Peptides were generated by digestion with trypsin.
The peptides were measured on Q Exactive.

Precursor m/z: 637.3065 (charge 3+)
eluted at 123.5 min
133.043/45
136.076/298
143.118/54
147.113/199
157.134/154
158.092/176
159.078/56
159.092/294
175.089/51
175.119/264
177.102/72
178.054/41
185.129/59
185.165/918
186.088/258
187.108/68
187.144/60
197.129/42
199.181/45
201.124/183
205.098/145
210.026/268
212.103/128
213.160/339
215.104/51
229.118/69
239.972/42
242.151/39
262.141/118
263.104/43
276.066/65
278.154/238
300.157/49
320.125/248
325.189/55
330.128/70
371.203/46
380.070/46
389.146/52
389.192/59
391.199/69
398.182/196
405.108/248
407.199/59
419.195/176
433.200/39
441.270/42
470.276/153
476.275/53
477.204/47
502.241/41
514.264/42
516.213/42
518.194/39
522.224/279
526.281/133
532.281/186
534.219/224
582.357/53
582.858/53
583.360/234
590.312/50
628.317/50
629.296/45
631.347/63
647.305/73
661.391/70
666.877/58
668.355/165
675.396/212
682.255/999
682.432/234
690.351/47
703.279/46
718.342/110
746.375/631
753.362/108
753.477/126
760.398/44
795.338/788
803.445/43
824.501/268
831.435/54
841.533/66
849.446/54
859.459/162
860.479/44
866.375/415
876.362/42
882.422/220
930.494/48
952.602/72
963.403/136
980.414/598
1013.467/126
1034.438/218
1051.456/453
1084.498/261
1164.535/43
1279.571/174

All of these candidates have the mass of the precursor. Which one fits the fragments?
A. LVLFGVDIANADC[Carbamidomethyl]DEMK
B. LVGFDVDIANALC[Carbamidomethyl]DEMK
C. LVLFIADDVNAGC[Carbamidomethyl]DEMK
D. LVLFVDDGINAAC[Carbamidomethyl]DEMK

B, which is LVGFDVDIANALC[Carbamidomethyl]DEMK. Compare the matched b and y ions: 6 for A, 17 for B, 6 for C and 8 for D.

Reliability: near certain
Fragment annotation:
147.113: y1
278.154: y2
407.199: y3
522.224: y4
682.255: y5
795.338: y6
866.375: y7
980.414: y8
1051.456: y9
1164.535: y10
1279.571: y11
213.160: b2
532.281: b5
631.347: b6
746.375: b7
859.459: b8
930.494: b9
389.192: y3-H2O
963.403: y8-NH3
1034.438: y9-NH3
514.264: b5-H2O
185.165: a2
157.134: internal IA-CO
158.092: internal AN-CO
177.102: internal GF-CO
185.129: internal IA
186.088: internal AN
187.108: internal DV-CO
201.124: internal DI-CO
205.098: internal GF
215.104: internal DV
229.118: internal DI
263.104: internal FD
276.066: internal C[Carbamidomethyl]D
300.157: internal DIA
320.125: internal GFD
330.128: internal DVD
405.108: internal C[Carbamidomethyl]DE
419.195: internal VGFD
518.194: internal LC[Carbamidomethyl]DE
133.043: immonium C(cam)
Likely also present: VRDVLVAAKPNWIAMEYNTIDK (4+, m/z 637.34): y2 262.141, b3 371.203, b4 470.276, y4 476.275, b5 583.360, y5 590.312, b8 824.501, y7 882.422, b9 952.602, y8 1013.467, y9 1084.498